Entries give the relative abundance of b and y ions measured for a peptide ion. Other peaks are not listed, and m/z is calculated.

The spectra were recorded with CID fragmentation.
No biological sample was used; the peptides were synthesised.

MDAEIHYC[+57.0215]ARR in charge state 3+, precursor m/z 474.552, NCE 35
  175.119 : 2 [y1]
  247.075 : 13 [b2]
  281.648 : 1 [y4++]
  318.112 : 4 [b3]
  331.220 : 1 [y2]
  363.179 : 6 [y5++]
  402.257 : 1 [y3]
  431.709 : 12 [y6++]
  447.154 : 5 [b4]
  488.251 : 20 [y7++]
  510.699 : 1 [b8++]
  546.218 : 1 [b9++]
  552.772 : 20 [y8++]
  560.238 : 2 [b5]
  562.288 : 1 [y4]
  588.291 : 73 [y9++]
  624.268 : 6 [b10++]
  645.804 : 100 [y10++]
  697.297 : 1 [b6]
  725.351 : 1 [y5]
  860.361 : 1 [b7]
  862.410 : 1 [y6]
  1020.391 : 1 [b8]

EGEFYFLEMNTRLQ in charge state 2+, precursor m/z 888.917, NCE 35
  260.160 : 8 [y2]
  316.114 : 3 [b3]
  416.262 : 26 [y3]
  446.221 : 4 [y7++]
  463.182 : 6 [b4]
  517.309 : 29 [y4]
  576.298 : 2 [y9++]
  626.246 : 19 [b5]
  631.352 : 65 [y5]
  657.829 : 5 [y10++]
  731.363 : 5 [y11++]
  759.340 : 75 [b12++]
  762.393 : 97 [y6]
  773.314 : 28 [b6]
  795.885 : 3 [y12++]
  815.882 : 100 [b13++]
  824.395 : 12 [y13++]
  891.435 : 1 [y7]
  1004.519 : 80 [y8]
  1015.441 : 43 [b8]
  1146.481 : 34 [b9]
  1151.588 : 83 [y9]
  1260.524 : 17 [b10]
  1314.651 : 28 [y10]
  1361.572 : 16 [b11]
  1461.719 : 7 [y11]
  1517.673 : 63 [b12]
  1590.762 : 1 [y12]
  1630.757 : 30 [b13]
  1647.784 : 1 [y13]

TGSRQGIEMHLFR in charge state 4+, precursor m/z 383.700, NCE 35
  159.076 : 4 [b2]
  175.119 : 1 [y1]
  218.139 : 1 [y3++]
  235.128 : 1 [y5+++]
  246.108 : 1 [b3]
  265.638 : 1 [b5++]
  278.143 : 1 [y6+++]
  286.669 : 4 [y4++]
  294.148 : 1 [b6++]
  315.837 : 1 [y7+++]
  322.187 : 3 [y2]
  334.845 : 1 [y8+++]
  350.690 : 2 [b7++]
  352.189 : 20 [y5++]
  366.510 : 5 [b10+++]
  377.531 : 2 [y9+++]
  402.210 : 1 [b4]
  404.205 : 1 [b11+++]
  415.212 : 3 [b8++]
  416.710 : 5 [y6++]
  429.564 : 2 [y10+++]
  435.271 : 6 [y3]
  453.228 : 3 [b12+++]
  458.575 : 72 [y11+++]
  473.252 : 5 [y7++]
  477.582 : 100 [y12+++]
  480.732 : 1 [b9++]
  501.763 : 6 [y8++]
  530.268 : 1 [b5]
  549.261 : 1 [b10++]
  565.792 : 1 [y9++]
  572.330 : 2 [y4]
  587.290 : 1 [b6]
  605.803 : 1 [b11++]
  679.338 : 1 [b12++]
  687.359 : 1 [y11++]
  700.374 : 1 [b7]
  703.371 : 1 [y5]
  829.416 : 1 [b8]
  832.413 : 1 [y6]
  945.497 : 1 [y7]
  960.457 : 1 [b9]

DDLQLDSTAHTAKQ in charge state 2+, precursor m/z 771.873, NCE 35
  231.061 : 2 [b2]
  275.171 : 12 [y2]
  344.145 : 25 [b3]
  346.208 : 11 [y3]
  422.220 : 1 [y8++]
  447.256 : 24 [y4]
  472.204 : 25 [b4]
  479.733 : 1 [y9++]
  536.275 : 4 [y10++]
  548.749 : 1 [b10++]
  584.315 : 44 [y5]
  585.288 : 40 [b5]
  599.273 : 1 [b11++]
  600.304 : 11 [y11++]
  634.791 : 2 [b12++]
  655.352 : 25 [y6]
  656.846 : 61 [y12++]
  698.839 : 9 [b13++]
  700.315 : 20 [b6]
  714.360 : 43 [y13++]
  756.400 : 17 [y7]
  787.347 : 6 [b7]
  843.432 : 75 [y8]
  888.395 : 6 [b8]
  958.459 : 100 [y9]
  959.432 : 43 [b9]
  1071.543 : 86 [y10]
  1096.491 : 39 [b10]
  1197.538 : 24 [b11]
  1199.601 : 12 [y11]
  1268.575 : 64 [b12]
  1312.686 : 1 [y12]
  1396.670 : 24 [b13]

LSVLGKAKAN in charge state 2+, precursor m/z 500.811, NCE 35
  201.123 : 14 [b2]
  204.098 : 4 [y2]
  266.166 : 1 [y5++]
  294.677 : 1 [y6++]
  300.192 : 22 [b3]
  332.193 : 6 [y3]
  351.219 : 17 [y7++]
  399.266 : 9 [b8++]
  400.753 : 80 [y8++]
  403.230 : 14 [y4]
  413.276 : 14 [b4]
  434.784 : 39 [b9++]
  444.269 : 42 [y9++]
  531.325 : 11 [y5]
  588.346 : 100 [y6]
  598.392 : 6 [b6]
  669.429 : 11 [b7]
  701.430 : 61 [y7]
  797.524 : 16 [b8]
  800.499 : 27 [y8]
  868.561 : 4 [b9]
  887.531 : 5 [y9]

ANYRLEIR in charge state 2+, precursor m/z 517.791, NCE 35
  175.119 : 22 [y1]
  186.087 : 5 [b2]
  253.130 : 3 [b4++]
  288.203 : 64 [y2]
  309.672 : 1 [b5++]
  343.719 : 2 [y5++]
  349.151 : 3 [b3]
  374.193 : 1 [b6++]
  417.246 : 19 [y3]
  425.251 : 10 [y6++]
  482.272 : 6 [y7++]
  505.252 : 11 [b4]
  530.330 : 25 [y4]
  618.336 : 6 [b5]
  686.431 : 1 [y5]
  747.378 : 100 [b6]
  849.494 : 1 [y6]
  860.462 : 41 [b7]